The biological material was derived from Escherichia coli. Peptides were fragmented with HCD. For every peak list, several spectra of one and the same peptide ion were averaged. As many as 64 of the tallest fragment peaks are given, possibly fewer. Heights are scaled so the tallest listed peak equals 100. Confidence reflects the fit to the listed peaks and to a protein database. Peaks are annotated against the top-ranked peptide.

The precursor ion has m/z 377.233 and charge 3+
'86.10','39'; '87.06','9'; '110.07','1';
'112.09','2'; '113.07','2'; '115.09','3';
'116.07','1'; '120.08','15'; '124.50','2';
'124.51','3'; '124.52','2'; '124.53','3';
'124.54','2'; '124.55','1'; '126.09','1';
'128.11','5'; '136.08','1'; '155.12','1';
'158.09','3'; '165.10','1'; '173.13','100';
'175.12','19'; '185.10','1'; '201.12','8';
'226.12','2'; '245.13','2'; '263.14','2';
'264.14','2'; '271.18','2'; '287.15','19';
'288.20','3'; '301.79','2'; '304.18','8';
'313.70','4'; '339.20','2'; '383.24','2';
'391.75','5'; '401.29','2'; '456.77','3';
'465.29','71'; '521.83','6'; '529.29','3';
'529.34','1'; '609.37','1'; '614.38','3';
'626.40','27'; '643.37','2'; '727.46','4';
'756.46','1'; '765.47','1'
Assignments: 86.10 immonium L/I; 112.09 immonium R-NH3; 120.08 immonium F; 158.09 y1-NH3; 173.13 a2; 175.12 y1; 201.12 b2; 226.12 internal PQ; 271.18 y2-NH3; 288.20 y2; 304.18 internal FR; 313.70 y5(2+); 339.20 internal PQI; 383.24 y6-NH3(2+); 391.75 y6(2+); 401.29 y3; 456.77 y7-NH3(2+); 465.29 y7(2+); 521.83 y8(2+); 529.29 internal FRPQ; 529.34 y4; 609.37 y5-NH3; 626.40 y5; 765.47 y6-NH3
Best candidate: SLFRPQIIR, 99%
Modified residues: none; Cleavages seen: 8 of 8; Residues the ladder does not order: none